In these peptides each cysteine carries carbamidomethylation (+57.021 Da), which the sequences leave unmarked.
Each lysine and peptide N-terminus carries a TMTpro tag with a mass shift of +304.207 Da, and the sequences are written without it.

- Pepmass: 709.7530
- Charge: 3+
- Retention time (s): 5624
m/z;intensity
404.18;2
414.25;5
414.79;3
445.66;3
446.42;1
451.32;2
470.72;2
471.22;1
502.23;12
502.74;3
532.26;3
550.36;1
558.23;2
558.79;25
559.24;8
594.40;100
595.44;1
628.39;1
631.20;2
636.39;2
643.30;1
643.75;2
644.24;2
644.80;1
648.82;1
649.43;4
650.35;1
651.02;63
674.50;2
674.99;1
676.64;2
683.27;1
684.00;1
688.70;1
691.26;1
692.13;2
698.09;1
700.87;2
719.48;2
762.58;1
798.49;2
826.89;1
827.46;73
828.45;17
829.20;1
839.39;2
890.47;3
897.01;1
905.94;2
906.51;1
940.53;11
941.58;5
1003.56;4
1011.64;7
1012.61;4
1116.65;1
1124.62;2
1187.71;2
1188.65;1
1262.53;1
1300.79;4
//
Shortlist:
* LGEGTGALLALPVVQSAAR 99%
Mods: only the fixed ones; Molecular formula: C88[13C]7H164N24[15N]2O28; Error: -0.6 ppm; Bonds covered: 8 of 18; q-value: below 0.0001; Protein match: Nicotinate-nucleotide--dimethylbenzimidazole phosphoribosyltransferase (cobT, A0A291Q4C2); Location: 1327-1345; Protein's organism: Streptomyces formicae
Fragment annotation: 404.18 [y4], 414.25 [y8++], 502.23 [b8++], 532.26 [y5], 558.79 [b9++], 594.40 [b10++], 631.20 [y6], 651.02 [b11++], 798.49 [b14++], 827.46 [y8], 828.45 [y8 iso1], 890.47 [b7], 940.53 [y9], 1003.56 [b8], 1011.64 [y10], 1012.61 [y10 iso1], 1116.65 [b9], 1124.62 [y11], 1187.71 [b10], 1188.65 [b10 iso1], 1300.79 [b11]

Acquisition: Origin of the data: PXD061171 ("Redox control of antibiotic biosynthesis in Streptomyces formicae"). The sample material stems from Streptomyces formicae. Digestion of the proteins employed trypsin. Acquisition details: instrument Orbitrap Eclipse, fragmentation CID. Fragments were measured at unit resolution, so match them within 0.5 m/z.